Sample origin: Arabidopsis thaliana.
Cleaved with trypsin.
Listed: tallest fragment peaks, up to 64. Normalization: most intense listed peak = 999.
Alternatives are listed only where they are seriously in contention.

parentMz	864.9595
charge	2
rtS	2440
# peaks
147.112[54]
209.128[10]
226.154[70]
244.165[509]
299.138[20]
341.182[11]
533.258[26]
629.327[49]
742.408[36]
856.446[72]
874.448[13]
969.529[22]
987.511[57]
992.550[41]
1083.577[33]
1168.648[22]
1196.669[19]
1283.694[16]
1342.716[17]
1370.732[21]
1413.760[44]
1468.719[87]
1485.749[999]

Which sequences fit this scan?
RETIEILNNLSSDPK
Confidence in the match: very strong

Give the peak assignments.
147.112 y1, 244.165 y2, 533.258 y5, 987.511 y9, 1342.716 y12, 629.327 b5, 742.408 b6, 969.529 b8, 1083.577 b9, 1196.669 b10, 1283.694 b11, 1370.732 b12, 1485.749 b13, 226.154 y2-H2O, 341.182 y3-H2O, 1468.719 b13-NH3, 856.446 prec-NH3++